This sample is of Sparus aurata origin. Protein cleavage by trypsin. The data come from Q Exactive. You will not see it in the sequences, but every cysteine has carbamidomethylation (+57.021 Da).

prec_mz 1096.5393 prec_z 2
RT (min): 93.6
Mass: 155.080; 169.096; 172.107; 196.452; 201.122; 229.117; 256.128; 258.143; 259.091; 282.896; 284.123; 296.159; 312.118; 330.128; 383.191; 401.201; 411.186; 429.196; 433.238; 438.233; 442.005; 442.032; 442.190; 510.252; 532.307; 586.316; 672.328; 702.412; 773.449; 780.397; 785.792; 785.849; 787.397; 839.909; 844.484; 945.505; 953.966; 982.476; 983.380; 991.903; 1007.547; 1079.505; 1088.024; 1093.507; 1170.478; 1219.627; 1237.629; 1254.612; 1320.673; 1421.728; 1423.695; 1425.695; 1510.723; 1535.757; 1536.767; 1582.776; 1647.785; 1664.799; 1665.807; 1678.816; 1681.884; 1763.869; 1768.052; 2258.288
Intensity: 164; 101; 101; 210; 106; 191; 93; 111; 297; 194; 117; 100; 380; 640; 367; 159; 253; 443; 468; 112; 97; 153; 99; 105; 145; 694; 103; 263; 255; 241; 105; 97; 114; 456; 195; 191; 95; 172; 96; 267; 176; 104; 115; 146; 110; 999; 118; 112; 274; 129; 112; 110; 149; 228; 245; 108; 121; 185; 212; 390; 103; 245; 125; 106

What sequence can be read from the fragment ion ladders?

Precursor record: m/z 1096.5393 | charge 2+ | neutral mass 2191.064 Da.

The y ions, taken from the C-terminus, build up from water plus a proton (19.018):
y 433.238: +414.220 = residues left unassigned
y 532.307: +99.069 = V
y 702.412: +170.105 = possibly A + V, or G + L/I (order not shown)
y 773.449: +71.037 = A
y 844.484: +71.035 = A
y 1007.547: +163.063 = Y
y 1219.627: +212.080 = possibly D + P (order not shown)
y 1320.673: +101.046 = T
y 1421.728: +101.055 = T
y 1535.757: +114.029 = N
y 1664.799: +129.042 = E
y 1763.869: +99.070 = V
Whole peptide (MH+) minus the last y ion: 428.20 = residues left unassigned

Beginning at a proton (1.007), read the b ions from the N-terminus:
b2 259.091: +258.084 = possibly E + E
b3 330.128: +71.037 = A
b4 429.196: +99.068 = V

Putting the steps together: (258.084 Da)AVVENTT(212.080 Da)YAA(170.105 Da)V(414.220 Da). This is not a full sequence.

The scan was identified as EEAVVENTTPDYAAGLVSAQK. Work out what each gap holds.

EE weighs 258.085, for the gap of 258.084.
PD weighs 212.080, for the gap of 212.080.
GL weighs 170.106, for the gap of 170.105.
SAQK weighs 414.223, for the gap of 414.220.
Calculated mass 2191.064 Da; observed 2191.064 Da.

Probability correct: 0.99
Ions assigned: 433.238 -> y4, 532.307 -> y5, 702.412 -> y7, 773.449 -> y8, 844.484 -> y9, 1007.547 -> y10, 1219.627 -> y12, 1320.673 -> y13, 1421.728 -> y14, 1535.757 -> y15, 1664.799 -> y16, 1763.869 -> y17, 259.091 -> b2, 330.128 -> b3, 429.196 -> b4, 258.143 -> y2-NH3, 1647.785 -> y16-NH3, 312.118 -> b3-H2O, 411.186 -> b4-H2O, 510.252 -> b5-H2O, 401.201 -> a4, 1088.024 -> parent-NH3(2+), 201.122 -> internal-VE-CO, 229.117 -> internal-VE, 1536.767 -> y15 isotope, 1665.807 -> y16 isotope